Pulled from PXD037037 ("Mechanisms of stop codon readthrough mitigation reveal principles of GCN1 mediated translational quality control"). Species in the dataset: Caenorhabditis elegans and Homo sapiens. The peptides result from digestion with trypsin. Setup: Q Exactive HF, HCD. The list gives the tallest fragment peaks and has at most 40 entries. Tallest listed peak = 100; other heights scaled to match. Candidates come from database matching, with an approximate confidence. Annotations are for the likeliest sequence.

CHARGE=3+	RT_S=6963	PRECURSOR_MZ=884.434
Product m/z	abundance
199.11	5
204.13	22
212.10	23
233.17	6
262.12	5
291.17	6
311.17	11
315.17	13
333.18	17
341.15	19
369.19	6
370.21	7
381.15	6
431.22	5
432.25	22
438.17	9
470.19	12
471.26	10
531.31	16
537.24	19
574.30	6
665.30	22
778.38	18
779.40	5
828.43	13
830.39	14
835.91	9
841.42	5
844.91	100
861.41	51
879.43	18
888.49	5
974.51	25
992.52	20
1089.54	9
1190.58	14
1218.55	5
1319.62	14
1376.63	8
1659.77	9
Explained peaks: 204.13 -> y(2), 212.10 -> internal-PN, 315.17 -> y(3)-H2O, 333.18 -> y(3), 341.15 -> internal-PNE, 381.15 -> b(3), 431.22 -> b(8)-H2O++, 432.25 -> y(4), 438.17 -> b(4), 470.19 -> internal-PNEE, 531.31 -> y(5), 537.24 -> b(5), 665.30 -> b(6), 778.38 -> b(7), 830.39 -> y(15)++, 879.43 -> b(8), 974.51 -> b(9)-H2O, 992.52 -> b(9), 1089.54 -> y(10), 1190.58 -> y(11), 1659.77 -> y(15)
Call: DQHGVQITIPNEETNSDEIVVEGK, 0.99
Modifications: none
Monoisotopic mass: 2650.2722 Da
Matched intensity: 54%
Backbone bonds with an ion: 13 of 23
Protein match: K Homology domain-containing protein (vgln-1, Q17832)
Protein positions: 446-469
Precursor neutral mass: 2650.280 Da
Residues whose order the peaks leave open: D1-H3, P10-E13, N15-I19, G23-K24